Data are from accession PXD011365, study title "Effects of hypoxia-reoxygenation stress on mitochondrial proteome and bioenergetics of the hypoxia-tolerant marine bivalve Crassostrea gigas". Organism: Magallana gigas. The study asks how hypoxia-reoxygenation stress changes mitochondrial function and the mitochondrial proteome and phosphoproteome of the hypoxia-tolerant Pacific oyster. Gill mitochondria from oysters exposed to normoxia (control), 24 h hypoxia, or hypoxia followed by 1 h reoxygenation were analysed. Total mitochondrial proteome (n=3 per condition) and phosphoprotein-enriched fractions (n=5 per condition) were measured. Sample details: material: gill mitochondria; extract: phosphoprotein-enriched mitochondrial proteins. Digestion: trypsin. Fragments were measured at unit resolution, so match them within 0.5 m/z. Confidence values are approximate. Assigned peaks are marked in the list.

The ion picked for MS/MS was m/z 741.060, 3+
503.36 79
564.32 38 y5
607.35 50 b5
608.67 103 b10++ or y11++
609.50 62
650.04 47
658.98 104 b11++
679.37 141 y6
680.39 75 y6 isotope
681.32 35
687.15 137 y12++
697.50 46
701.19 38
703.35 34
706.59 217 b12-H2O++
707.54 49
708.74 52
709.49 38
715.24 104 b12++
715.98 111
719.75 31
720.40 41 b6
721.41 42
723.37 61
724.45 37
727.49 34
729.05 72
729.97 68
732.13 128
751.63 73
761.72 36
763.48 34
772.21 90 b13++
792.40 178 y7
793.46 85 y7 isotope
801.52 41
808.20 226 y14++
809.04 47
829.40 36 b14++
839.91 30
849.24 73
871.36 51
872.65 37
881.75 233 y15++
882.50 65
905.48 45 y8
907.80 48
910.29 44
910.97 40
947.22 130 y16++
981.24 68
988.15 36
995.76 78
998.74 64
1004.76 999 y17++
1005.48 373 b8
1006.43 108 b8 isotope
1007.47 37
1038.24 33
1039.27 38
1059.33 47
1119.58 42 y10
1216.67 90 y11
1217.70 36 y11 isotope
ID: NVDMFLERPITIIN[+0.9840]GVFNK, probability 98%
Modified residues: deamidation on N14 | Chemical formula: C101H161N25O29S | Intensity explained: 64% | Bond coverage: 12 of 18 | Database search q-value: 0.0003 | Neutral mass: 2220.158 Da | Order not shown by the fragments: N1-V2, I10-T11, G15-K19